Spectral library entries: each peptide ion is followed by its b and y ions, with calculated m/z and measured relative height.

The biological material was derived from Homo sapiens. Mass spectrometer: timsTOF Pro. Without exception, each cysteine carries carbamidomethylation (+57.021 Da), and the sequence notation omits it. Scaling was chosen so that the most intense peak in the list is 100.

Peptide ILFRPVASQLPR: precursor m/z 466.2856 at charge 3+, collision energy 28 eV
mz: 585.8408, rel: 100.0, annotation: y10²⁺ / mz: 642.3828, rel: 70.7, annotation: y11²⁺ / mz: 867.5047, rel: 25.5, annotation: y8 / mz: 600.3464, rel: 14.2, annotation: y5 / mz: 671.3835, rel: 12.1, annotation: y6
mz: 512.3065, rel: 8.5, annotation: y9²⁺ / mz: 314.2025, rel: 7.7, annotation: b5²⁺ / mz: 513.3143, rel: 5.7, annotation: y4 / mz: 770.4519, rel: 5.6, annotation: y7 / mz: 434.2560, rel: 5.4, annotation: y8²⁺
mz: 399.2552, rel: 4.6, annotation: b7²⁺ / mz: 385.2558, rel: 4.5, annotation: y3 / mz: 385.7296, rel: 4.0, annotation: y7²⁺ / mz: 797.5032, rel: 3.6, annotation: b7 / mz: 272.1717, rel: 2.8, annotation: y2
mz: 530.3449, rel: 2.7, annotation: b4 / mz: 726.4661, rel: 2.7, annotation: b6 / mz: 1012.5938, rel: 2.5, annotation: b9 / mz: 442.7713, rel: 2.4, annotation: b8²⁺ / mz: 884.5353, rel: 2.3, annotation: b8
mz: 627.3977, rel: 2.2, annotation: b5 / mz: 227.1754, rel: 1.9, annotation: b2 / mz: 1125.6779, rel: 0.7, annotation: b10

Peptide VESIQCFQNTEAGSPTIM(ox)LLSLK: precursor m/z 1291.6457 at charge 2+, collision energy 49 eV
mz: 347.2289, rel: 100.0, annotation: y3 / mz: 460.3130, rel: 96.5, annotation: y4 / mz: 720.4324, rel: 82.8, annotation: y6 / mz: 864.3920, rel: 81.6, annotation: b7 / mz: 1031.6169, rel: 60.9, annotation: y9
mz: 557.2930, rel: 57.5, annotation: b5 / mz: 573.3970, rel: 57.5, annotation: y5 / mz: 316.1503, rel: 55.2, annotation: b3 / mz: 1407.6208, rel: 55.2, annotation: b12 / mz: 992.4506, rel: 47.1, annotation: b8
mz: 833.5165, rel: 44.8, annotation: y7 / mz: 1336.5837, rel: 39.1, annotation: b11 / mz: 1106.4935, rel: 34.5, annotation: b9 / mz: 934.5641, rel: 28.7, annotation: y8 / mz: 1207.5413, rel: 28.7, annotation: b10
mz: 1590.8407, rel: 28.7, annotation: y15 / mz: 717.3236, rel: 27.6, annotation: b6 / mz: 1175.6704, rel: 24.1, annotation: y11 / mz: 1375.7501, rel: 12.6, annotation: y13 / mz: 1246.7075, rel: 11.5, annotation: y12

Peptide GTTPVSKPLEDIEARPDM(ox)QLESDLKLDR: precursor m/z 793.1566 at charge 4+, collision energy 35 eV
mz: 403.2299, rel: 100.0, annotation: y3 / mz: 682.3480, rel: 84.7, annotation: y11²⁺ / mz: 644.4090, rel: 83.1, annotation: y5 / mz: 531.3250, rel: 82.3, annotation: y4 / mz: 290.1459, rel: 75.8, annotation: y2
mz: 966.4782, rel: 69.3, annotation: y16²⁺ / mz: 1041.5122, rel: 66.9, annotation: b19²⁺ / mz: 719.8748, rel: 62.9, annotation: b14²⁺ / mz: 423.7376, rel: 61.3, annotation: y7²⁺ / mz: 903.9653, rel: 58.1, annotation: b17²⁺
mz: 322.7081, rel: 54.8, annotation: y5²⁺ / mz: 544.8010, rel: 54.8, annotation: y9²⁺ / mz: 901.9569, rel: 51.6, annotation: y15²⁺ / mz: 1357.6869, rel: 51.6, annotation: y23²⁺ / mz: 846.4680, rel: 49.2, annotation: y7
mz: 797.9254, rel: 48.4, annotation: b15²⁺ / mz: 1023.0202, rel: 44.4, annotation: y17²⁺ / mz: 357.1768, rel: 41.9, annotation: b4 / mz: 846.4518, rel: 41.9, annotation: b16²⁺ / mz: 1098.0543, rel: 38.7, annotation: b20²⁺
mz: 1080.5337, rel: 37.1, annotation: y18²⁺ / mz: 488.2589, rel: 36.3, annotation: y8²⁺ / mz: 1125.5786, rel: 36.3, annotation: b11 / mz: 1162.5756, rel: 35.5, annotation: b21²⁺ / mz: 1145.0551, rel: 34.7, annotation: y19²⁺
mz: 1263.6051, rel: 32.3, annotation: b23²⁺ / mz: 759.4359, rel: 30.6, annotation: y6 / mz: 1010.5517, rel: 28.2, annotation: b10 / mz: 1407.2211, rel: 23.4, annotation: y24²⁺ / mz: 977.4830, rel: 22.6, annotation: b18²⁺
mz: 788.3878, rel: 20.2, annotation: y13²⁺ / mz: 975.5106, rel: 19.4, annotation: y8 / mz: 543.2773, rel: 18.5, annotation: b6 / mz: 1088.5946, rel: 17.7, annotation: y9 / mz: 1250.1234, rel: 16.1, annotation: y21²⁺
mz: 456.2453, rel: 8.1, annotation: b5 / mz: 671.3723, rel: 8.1, annotation: b7

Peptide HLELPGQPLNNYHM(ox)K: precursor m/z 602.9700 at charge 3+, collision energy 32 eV
mz: 493.2769, rel: 100.0, annotation: b4 / mz: 647.3511, rel: 87.5, annotation: b6 / mz: 380.1928, rel: 43.9, annotation: b3 / mz: 822.3563, rel: 33.0, annotation: y6 / mz: 1032.4932, rel: 32.7, annotation: y8
mz: 516.7502, rel: 31.5, annotation: y8²⁺ / mz: 590.3297, rel: 27.7, annotation: b5 / mz: 594.2704, rel: 25.9, annotation: y4 / mz: 388.2085, rel: 25.2, annotation: b7²⁺ / mz: 324.1792, rel: 23.4, annotation: b6²⁺
mz: 431.2071, rel: 21.2, annotation: y3 / mz: 935.4404, rel: 21.2, annotation: y7 / mz: 775.4097, rel: 20.6, annotation: b7 / mz: 294.1482, rel: 19.6, annotation: y2 / mz: 714.3586, rel: 18.1, annotation: y12²⁺
mz: 468.2238, rel: 17.4, annotation: y7²⁺ / mz: 708.3134, rel: 17.1, annotation: y5 / mz: 607.3198, rel: 16.8, annotation: b11²⁺ / mz: 251.1503, rel: 16.2, annotation: b2 / mz: 1217.5731, rel: 16.2, annotation: y10
mz: 657.8166, rel: 15.9, annotation: y11²⁺ / mz: 757.3810, rel: 14.6, annotation: b13²⁺ / mz: 835.4219, rel: 14.3, annotation: y14²⁺ / mz: 1099.5895, rel: 10.6, annotation: b10 / mz: 872.4625, rel: 10.3, annotation: b8
mz: 295.6685, rel: 10.0, annotation: b5²⁺ / mz: 985.5466, rel: 8.1, annotation: b9